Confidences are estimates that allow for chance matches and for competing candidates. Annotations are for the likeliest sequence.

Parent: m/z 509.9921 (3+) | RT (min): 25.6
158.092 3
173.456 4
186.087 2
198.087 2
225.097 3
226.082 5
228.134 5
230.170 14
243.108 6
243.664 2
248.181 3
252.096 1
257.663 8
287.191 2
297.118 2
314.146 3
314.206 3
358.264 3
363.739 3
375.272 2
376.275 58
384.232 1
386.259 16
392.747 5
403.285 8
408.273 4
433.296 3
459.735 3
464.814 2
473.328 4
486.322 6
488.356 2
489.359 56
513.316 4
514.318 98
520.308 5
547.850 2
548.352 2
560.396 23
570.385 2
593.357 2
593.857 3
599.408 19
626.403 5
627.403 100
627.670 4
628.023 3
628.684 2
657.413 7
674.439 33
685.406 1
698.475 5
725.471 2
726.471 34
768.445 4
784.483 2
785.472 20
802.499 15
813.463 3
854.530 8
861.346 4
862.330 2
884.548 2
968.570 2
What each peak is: 158.092 (internal-NA-CO) | 186.087 (internal-NA) | 228.134 (internal-VQ) | 230.170 (tag ion) | 243.108 (internal-QN) | 287.191 (b1) | 314.146 (internal-QNA) | 358.264 (a2) | 376.275 (y1) | 386.259 (b2) | 486.322 (a3) | 489.359 (y2) | 514.318 (b3) | 560.396 (y3) | 599.408 (a4) | 627.403 (b4) | 657.413 (y4-NH3) | 674.439 (y4) | 698.475 (a5) | 726.471 (b5) | 785.472 (y5-NH3) | 802.499 (y5) | 854.530 (b6) | 968.570 (b7)
Proposed sequence: (+229.16)-GVQIVQNALK(+229.16)
Chance of being right: 99%
Close rivals: nothing close
Backbone bonds with an ion: 9 of 9
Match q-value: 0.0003
Precursor neutral mass: 1526.954 Da
Stretches of unproven order: none

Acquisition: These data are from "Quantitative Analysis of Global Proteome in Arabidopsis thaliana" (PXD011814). The sample was obtained from Arabidopsis thaliana. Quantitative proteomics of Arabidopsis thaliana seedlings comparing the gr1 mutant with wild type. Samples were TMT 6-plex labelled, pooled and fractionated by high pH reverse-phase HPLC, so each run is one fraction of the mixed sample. Recorded for this sample: material: seedling. Digestion protease: trypsin. Tandem mass spectra were obtained on Q Exactive by means of HCD fragmentation.